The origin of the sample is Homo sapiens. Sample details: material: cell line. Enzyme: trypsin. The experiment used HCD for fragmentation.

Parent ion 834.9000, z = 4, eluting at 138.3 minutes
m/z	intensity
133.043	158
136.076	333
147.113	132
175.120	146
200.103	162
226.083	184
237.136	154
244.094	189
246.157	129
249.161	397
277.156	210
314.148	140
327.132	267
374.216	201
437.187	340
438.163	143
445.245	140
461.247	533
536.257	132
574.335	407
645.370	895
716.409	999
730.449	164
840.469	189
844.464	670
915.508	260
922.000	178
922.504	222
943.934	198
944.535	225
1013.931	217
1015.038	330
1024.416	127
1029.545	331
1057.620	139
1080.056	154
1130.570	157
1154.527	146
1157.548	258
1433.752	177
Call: IYC[Carbamidomethyl]VAC[Carbamidomethyl]QELDSDVDKDNPALNAQAALSQAR at M+1 - 85%; alternatively other - 15%
Elemental formula: C138H223N41O51S2
Bonds covered: 13 of 29
From protein: Protein ZNRD2 (ZNRD2, O60232)
Location: 68-97
Species: Homo sapiens
Measured neutral mass: 3335.571 Da (M+1 peak)
Order taken from the database: I1-Y2, A5-L20
Peak labels:
| m/z | ion |
|---|---|
| 175.12 | y1 |
| 246.16 | y2 |
| 374.22 | y3 |
| 461.25 | y4 |
| 574.34 | y5 |
| 645.37 | y6 |
| 716.41 | y7 |
| 844.46 | y8 |
| 915.51 | y9 |
| 1029.55 | y10 |
| 277.16 | b2 |
| 437.19 | b3 |
| 536.26 | b4 |
| 249.16 | a2 |
| 200.10 | internal AQ |
| 314.15 | internal NAQ |
| 327.13 | internal DNP |
| 133.04 | immonium C(cam) |
| 136.08 | immonium Y |